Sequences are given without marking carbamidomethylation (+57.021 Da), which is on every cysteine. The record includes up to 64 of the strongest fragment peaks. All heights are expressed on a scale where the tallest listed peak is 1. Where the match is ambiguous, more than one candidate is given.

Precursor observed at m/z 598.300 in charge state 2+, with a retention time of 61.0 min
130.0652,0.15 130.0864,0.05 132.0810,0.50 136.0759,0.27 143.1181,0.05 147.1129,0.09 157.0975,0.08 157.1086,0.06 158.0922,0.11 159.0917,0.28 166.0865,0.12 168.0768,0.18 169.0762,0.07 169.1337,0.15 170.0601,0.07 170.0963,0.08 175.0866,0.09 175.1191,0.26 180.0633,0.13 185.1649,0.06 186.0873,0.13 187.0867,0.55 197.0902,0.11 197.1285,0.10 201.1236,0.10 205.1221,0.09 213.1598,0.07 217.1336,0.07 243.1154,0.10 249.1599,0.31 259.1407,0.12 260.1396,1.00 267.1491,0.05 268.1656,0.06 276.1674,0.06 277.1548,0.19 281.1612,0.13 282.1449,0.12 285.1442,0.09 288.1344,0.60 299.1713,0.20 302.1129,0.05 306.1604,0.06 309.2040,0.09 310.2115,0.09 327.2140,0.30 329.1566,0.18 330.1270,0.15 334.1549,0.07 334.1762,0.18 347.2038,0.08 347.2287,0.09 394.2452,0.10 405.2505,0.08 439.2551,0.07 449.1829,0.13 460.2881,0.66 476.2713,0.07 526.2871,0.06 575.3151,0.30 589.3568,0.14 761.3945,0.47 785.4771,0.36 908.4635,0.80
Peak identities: 175.12 y1; 276.17 y2; 347.20 y3; 460.29 y4; 575.32 y5; 761.39 y6; 908.46 y7; 288.13 b2; 157.11 y1-H2O; 158.09 y1-NH3; 259.14 y2-NH3; 260.14 a2; 302.11 internal WD; 306.16 internal WF-CO; 334.15 internal WF; 449.18 internal FWD; 159.09 immonium W
Hits:
* TWFWDLATR (99%)
PTMs: none
Chemical formula: C58H78N14O14
Cleavages seen: 7 of 8
Organism: Equus caballus
Order not fixed by the main ion series: T1-W2
Apparently also in the isolation window: QGLLPVLESLK (2+, m/z 598.87): 147.11 y1; 186.09 b2; 299.17 b3; 347.23 y3; 476.27 y4; 589.36 y5; 785.48 y7

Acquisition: Origin (species): Equus caballus. Sample details: material: synovial fluid; health: osteoarthritis; extract: ProteoMiner low-abundance protein enrichment, on-bead tryptic digest. Digestion of the proteins employed trypsin. Measured on Q Exactive.